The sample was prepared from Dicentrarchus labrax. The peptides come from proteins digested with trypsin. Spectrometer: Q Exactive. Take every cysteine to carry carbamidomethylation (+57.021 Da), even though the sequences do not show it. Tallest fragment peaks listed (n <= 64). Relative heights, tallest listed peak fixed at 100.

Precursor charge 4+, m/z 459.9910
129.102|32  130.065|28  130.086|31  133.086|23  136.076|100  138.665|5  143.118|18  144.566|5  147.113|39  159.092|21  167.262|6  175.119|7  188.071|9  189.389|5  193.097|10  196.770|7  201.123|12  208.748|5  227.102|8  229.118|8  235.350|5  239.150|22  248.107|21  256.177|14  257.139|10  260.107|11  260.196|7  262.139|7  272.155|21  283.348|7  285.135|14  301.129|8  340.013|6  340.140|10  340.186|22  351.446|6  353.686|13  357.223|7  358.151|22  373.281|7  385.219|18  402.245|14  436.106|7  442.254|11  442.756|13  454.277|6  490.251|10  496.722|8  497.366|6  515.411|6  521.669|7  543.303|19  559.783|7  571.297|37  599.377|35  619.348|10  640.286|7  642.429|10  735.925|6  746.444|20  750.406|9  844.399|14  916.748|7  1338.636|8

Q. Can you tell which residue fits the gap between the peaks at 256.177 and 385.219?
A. The interval measures 129.042 and matches glutamate (E), residue mass 129.043.

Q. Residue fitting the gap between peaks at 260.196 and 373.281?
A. It works out to 113.085, which fits leucine or isoleucine (L/I) (residue mass 113.084).

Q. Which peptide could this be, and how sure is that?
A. VREWYGYHFPELIK
Probability correct: 0.99

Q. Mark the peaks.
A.
136.08 → imm Y
147.11 → y1
571.30 → b4
599.38 → y5
129.10 → y1-H2O
130.09 → y1-NH3
239.15 → b2-NH3
358.15 → internal GYH
340.19 → internal PEL
159.09 → imm W
746.44 → y6
543.30 → a4
385.22 → b3
285.14 → internal HF
256.18 → b2
442.25 → y7 2+
257.14 → internal HF-CO
227.10 → internal PE
301.13 → internal YH
260.20 → y2
357.22 → a3
373.28 → y3

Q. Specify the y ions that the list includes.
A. y1, y2, y3, y5, y6 and y7.

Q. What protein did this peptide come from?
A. Nucleolar protein 56 (NOL5A, E6ZG23), residues 164 to 177 (shared; other genes: 1).